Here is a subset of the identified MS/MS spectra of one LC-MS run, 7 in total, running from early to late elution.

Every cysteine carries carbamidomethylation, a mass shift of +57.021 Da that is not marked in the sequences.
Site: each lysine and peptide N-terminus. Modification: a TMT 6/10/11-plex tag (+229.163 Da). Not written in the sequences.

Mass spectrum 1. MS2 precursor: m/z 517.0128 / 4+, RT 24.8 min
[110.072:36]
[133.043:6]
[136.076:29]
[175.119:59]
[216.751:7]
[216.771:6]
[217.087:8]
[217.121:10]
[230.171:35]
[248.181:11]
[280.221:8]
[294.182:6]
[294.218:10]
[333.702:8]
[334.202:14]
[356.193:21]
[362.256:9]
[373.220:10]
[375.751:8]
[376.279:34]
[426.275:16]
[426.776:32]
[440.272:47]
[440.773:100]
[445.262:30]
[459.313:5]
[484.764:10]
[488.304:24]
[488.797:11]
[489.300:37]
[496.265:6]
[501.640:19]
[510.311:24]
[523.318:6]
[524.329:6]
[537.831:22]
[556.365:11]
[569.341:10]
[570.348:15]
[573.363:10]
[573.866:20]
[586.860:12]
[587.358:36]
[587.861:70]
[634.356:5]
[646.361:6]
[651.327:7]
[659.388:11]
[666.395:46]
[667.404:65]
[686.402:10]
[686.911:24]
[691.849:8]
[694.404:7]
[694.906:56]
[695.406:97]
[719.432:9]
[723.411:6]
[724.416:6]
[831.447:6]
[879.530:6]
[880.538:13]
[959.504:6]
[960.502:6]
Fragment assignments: 376.279 (y1) | 523.318 (y2) | 831.447 (b5) | 484.764 (b6(2+)) | 691.849 (b10(2+)) | 459.313 (y2-CH4SO) | 110.072 (imm. H) | 133.043 (imm. C(cam)) | 136.076 (imm. Y) | 230.171 (intact tag)
Possible identities:
- YSTHLHLADDCM(ox)K	90%
Matched intensity: 13%
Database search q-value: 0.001

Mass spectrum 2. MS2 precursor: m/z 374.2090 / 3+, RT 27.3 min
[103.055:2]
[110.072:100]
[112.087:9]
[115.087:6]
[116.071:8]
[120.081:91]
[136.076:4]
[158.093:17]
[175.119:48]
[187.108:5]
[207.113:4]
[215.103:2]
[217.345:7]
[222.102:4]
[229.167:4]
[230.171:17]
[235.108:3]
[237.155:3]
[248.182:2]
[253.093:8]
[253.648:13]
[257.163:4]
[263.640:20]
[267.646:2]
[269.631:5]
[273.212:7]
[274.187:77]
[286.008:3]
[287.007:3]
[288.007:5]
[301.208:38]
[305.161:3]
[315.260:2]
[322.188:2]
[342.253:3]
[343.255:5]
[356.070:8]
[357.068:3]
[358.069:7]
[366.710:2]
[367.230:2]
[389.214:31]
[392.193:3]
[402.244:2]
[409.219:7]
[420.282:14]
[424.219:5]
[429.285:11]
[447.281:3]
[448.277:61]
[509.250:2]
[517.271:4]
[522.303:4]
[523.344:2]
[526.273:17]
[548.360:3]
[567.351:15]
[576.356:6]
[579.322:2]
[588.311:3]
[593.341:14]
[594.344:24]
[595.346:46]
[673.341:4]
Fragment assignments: 175.119 (y1) | 274.187 (y2) | 389.214 (y3) | 526.273 (y4) | 263.640 (y4(2+)) | 673.341 (y5) | 301.208 (b1) | 448.277 (b2) | 595.346 (b3) | 366.710 (b4(2+)) | 424.219 (b5(2+)) | 158.093 (y1-NH3) | 257.163 (y2-NH3) | 509.250 (y4-NH3) | 273.212 (a1) | 420.282 (a2) | 567.351 (a3) | 187.108 (int(DV-CO)) | 215.103 (int(DV)) | 253.093 (int(HD)) | 110.072 (imm. H) | 112.087 (imm. R-NH3) | 120.081 (imm. F) | 230.171 (intact tag)
Possible identities:
- AFFHDVR	99%
Matched intensity: 76%
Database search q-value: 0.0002

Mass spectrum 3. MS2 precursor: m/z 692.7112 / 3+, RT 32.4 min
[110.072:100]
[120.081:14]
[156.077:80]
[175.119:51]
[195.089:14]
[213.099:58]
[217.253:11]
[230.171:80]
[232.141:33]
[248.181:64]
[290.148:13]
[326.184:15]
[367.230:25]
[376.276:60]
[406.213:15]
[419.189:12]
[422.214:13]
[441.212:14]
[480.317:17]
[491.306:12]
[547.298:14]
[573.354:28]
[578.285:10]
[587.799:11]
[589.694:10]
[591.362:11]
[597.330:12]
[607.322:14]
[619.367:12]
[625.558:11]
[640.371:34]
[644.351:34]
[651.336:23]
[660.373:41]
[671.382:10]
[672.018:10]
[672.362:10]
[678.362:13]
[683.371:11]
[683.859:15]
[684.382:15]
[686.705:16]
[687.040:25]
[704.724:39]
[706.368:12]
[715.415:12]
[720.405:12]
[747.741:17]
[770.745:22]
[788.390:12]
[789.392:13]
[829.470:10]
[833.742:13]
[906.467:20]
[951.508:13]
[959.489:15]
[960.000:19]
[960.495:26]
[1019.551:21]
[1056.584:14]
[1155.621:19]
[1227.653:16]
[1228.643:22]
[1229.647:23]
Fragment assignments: 175.119 (y1) | 290.148 (y2) | 419.189 (y3) | 573.354 (b6(2+)) | 715.415 (b8(2+)) | 829.470 (b10(2+)) | 951.508 (b12(2+)) | 686.705 (parent-H2O(3+)) | 687.040 (parent-NH3(3+)) | 110.072 (imm. H) | 120.081 (imm. F) | 230.171 (intact tag)
Possible identities:
- KTTLQDFHLDEDR	90%
Matched intensity: 26%
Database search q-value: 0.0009

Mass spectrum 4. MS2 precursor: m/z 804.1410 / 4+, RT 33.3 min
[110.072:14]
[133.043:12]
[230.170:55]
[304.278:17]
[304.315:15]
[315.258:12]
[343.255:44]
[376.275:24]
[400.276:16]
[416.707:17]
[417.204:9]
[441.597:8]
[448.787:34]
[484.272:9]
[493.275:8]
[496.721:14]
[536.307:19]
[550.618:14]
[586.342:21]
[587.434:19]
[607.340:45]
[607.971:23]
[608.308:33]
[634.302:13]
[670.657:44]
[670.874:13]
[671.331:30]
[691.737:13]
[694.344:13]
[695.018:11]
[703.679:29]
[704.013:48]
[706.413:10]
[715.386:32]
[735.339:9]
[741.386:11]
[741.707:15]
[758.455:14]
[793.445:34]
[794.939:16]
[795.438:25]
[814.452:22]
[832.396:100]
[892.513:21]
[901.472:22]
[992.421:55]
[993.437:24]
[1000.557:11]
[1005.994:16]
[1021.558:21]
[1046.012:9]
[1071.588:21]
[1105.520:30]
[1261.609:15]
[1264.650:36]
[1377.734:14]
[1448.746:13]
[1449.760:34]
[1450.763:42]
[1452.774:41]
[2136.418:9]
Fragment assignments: 634.302 (y5) | 735.339 (y6) | 832.396 (y7) | 416.707 (y7(2+)) | 992.421 (y8) | 496.721 (y8(2+)) | 1105.520 (y9) | 1261.609 (y11) | 587.434 (b1) | 448.787 (b4(2+)) | 670.874 (b9(2+)) | 493.275 (b10(3+)) | 550.618 (b12(3+)) | 607.971 (b14(3+)) | 670.657 (b16(3+)) | 703.679 (b17(3+)) | 741.386 (b18(3+)) | 1046.012 (b17-H2O(2+)) | 110.072 (imm. H) | 133.043 (imm. C(cam)) | 230.170 (intact tag) | 608.308 (b14(3+) 13C) | 704.013 (b17(3+) 13C)
Possible identities:
- KPPDAGGCVHGDGDMGVLCPTGCELR	99%
Matched intensity: 44%
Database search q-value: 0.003
Probable co-eluting peptide: LGGEEVSVACK/2 at m/z 803.95, with 376.275 (y1) | 400.276 (b2) | 536.307 (y2) | 586.342 (b4) | 706.413 (y4) | 715.386 (b5) | 793.445 (y5) | 814.452 (b6) | 892.513 (y6) | 1000.557 (b8) | 1021.558 (y7) | 1071.588 (b9) | 1264.650 (y10)

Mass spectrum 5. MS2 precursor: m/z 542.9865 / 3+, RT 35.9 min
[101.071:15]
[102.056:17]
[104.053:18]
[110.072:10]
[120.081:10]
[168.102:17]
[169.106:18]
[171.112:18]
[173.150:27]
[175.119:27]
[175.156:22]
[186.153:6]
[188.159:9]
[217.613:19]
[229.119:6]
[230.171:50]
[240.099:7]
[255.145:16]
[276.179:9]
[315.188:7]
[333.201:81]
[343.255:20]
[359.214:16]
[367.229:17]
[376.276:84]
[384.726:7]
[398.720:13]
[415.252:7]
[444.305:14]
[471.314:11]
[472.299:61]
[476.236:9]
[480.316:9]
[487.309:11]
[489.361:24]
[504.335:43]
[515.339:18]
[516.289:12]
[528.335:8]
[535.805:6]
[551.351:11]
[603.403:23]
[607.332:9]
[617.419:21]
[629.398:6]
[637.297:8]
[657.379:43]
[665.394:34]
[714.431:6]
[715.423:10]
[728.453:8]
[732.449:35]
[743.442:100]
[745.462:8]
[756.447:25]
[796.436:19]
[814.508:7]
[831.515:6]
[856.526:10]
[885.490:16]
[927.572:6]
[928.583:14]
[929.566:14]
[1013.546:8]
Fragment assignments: 376.276 (y1) | 489.361 (y2) | 603.403 (y3) | 732.449 (y4) | 831.515 (y5) | 367.229 (b1) | 480.316 (b2) | 551.351 (b3) | 276.179 (b3(2+)) | 665.394 (b4) | 333.201 (b4(2+)) | 796.436 (b5) | 398.720 (b5(2+)) | 714.431 (y4-H2O) | 715.423 (y4-NH3) | 102.056 (imm. E) | 104.053 (imm. M) | 110.072 (imm. H) | 230.171 (intact tag)
Possible identities:
- HIANMVENLK	99%
Matched intensity: 38%
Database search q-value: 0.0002

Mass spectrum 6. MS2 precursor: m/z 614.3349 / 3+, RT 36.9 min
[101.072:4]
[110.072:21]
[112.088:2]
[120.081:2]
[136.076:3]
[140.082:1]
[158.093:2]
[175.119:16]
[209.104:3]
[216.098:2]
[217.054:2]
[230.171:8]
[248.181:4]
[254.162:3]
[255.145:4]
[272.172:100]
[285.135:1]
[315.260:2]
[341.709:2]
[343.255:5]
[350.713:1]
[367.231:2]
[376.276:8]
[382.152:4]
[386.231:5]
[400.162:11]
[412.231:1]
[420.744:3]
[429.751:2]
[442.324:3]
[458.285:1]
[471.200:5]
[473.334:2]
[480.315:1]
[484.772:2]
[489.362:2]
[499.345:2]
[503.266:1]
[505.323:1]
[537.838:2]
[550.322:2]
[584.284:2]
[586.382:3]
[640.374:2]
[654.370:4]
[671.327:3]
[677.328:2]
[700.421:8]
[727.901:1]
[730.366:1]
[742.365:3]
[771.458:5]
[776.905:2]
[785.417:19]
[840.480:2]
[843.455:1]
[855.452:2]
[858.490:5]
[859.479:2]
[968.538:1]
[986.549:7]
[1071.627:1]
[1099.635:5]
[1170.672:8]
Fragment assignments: 175.119 (y1) | 272.172 (y2) | 671.327 (y5) | 742.365 (y6) | 855.452 (y7) | 343.255 (b1) | 442.324 (b2) | 499.345 (b3) | 586.382 (b4) | 700.421 (b5) | 771.458 (b6) | 858.490 (b7) | 986.549 (b8) | 1099.635 (b9) | 1170.672 (b10) | 654.370 (b11(2+)) | 727.901 (b12(2+)) | 785.417 (b13(2+)) | 158.093 (y1-NH3) | 254.162 (y2-H2O) | 255.145 (y2-NH3) | 840.480 (b7-H2O) | 968.538 (b8-H2O) | 776.905 (b13-NH3(2+)) | 315.260 (a1) | 209.104 (int(AH)) | 216.098 (int(SQ)) | 285.135 (int(HF)) | 400.162 (int(HFD)) | 471.200 (int(AHFD)) | 101.072 (imm. Q) | 110.072 (imm. H) | 112.088 (imm. R-NH3) | 120.081 (imm. F) | 230.171 (intact tag)
Possible identities:
- IVGSNASQLAHFDPR	99%
Matched intensity: 81%
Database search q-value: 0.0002

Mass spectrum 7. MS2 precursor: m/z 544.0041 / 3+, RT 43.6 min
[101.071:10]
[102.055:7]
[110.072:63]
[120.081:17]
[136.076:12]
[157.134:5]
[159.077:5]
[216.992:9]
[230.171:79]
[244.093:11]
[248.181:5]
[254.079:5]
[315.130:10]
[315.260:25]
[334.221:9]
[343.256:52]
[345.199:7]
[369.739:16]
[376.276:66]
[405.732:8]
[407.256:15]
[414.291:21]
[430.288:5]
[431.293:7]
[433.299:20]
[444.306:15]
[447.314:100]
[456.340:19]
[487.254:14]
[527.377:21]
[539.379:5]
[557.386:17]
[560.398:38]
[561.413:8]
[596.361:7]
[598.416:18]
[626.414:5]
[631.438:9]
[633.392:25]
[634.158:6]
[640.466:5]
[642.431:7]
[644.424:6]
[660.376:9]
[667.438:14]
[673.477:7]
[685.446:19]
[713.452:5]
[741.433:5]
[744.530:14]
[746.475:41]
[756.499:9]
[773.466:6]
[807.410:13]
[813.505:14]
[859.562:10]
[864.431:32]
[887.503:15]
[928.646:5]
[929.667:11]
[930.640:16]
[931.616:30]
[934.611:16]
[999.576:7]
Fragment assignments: 376.276 (y1) | 447.314 (y2) | 560.398 (y3) | 631.438 (y4) | 414.291 (b2) | 527.377 (b3) | 598.416 (b4) | 685.446 (b5) | 813.505 (b7) | 999.576 (b9) | 430.288 (y2-NH3) | 667.438 (b5-H2O) | 244.093 (int(GAD)) | 315.130 (int(AGAD)) | 230.171 (intact tag)
Possible identities:
- ALIASAGADALAK	98%
Matched intensity: 39%
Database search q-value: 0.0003

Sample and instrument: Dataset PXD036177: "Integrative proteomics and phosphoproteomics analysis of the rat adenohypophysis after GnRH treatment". The material is from Rattus norvegicus. Conditions of this sample: material: adenohypophysis; multiplexed conditions: negative control and GnRH (gonadorelin) treated. The peptides result from digestion with trypsin. The fragmentation method was HCD, and the measurements were made on Q Exactive HF.